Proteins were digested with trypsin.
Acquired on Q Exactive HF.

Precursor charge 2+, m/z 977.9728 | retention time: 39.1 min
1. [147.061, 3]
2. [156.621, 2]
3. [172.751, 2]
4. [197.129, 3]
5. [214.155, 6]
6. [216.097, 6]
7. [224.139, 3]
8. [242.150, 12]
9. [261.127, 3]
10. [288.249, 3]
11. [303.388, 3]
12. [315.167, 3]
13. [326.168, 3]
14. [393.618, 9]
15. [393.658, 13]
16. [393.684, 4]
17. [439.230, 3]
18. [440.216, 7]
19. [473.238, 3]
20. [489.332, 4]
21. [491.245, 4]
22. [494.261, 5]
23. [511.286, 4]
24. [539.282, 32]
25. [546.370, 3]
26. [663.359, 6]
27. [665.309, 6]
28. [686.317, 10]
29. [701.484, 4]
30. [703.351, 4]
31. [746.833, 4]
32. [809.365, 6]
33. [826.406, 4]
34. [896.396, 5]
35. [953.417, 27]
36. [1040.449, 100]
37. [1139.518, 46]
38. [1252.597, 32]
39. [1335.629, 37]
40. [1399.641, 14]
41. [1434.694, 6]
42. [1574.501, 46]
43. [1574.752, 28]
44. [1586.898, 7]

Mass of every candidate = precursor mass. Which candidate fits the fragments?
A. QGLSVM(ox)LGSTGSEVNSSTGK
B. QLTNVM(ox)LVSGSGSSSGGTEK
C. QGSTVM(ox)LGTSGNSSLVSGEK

The answer is B, QLTNVM(ox)LVSGSGSSSGGTEK. b and y ions matched in the spectrum: 0 for A, 10 for B and 1 for C.

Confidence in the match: secure, 99%
Fragment assignments: 1040.449 y12 | 1139.518 y13 | 1335.629 y15-CH4SO | 539.282 b5-NH3 | 1252.597 y14 | 953.417 y11 | 1399.641 y15 | 242.150 b2 | 686.317 b6-NH3 | 440.216 b4-NH3 | 216.097 internal TN | 809.365 y9 | 665.309 y7 | 214.155 a2 | 896.396 y10 | 491.245 y5 | 439.230 b4-H2O | 315.167 internal TNV | 261.127 internal M(ox)L | 473.238 y5-H2O | 326.168 b3-NH3 | 224.139 b2-H2O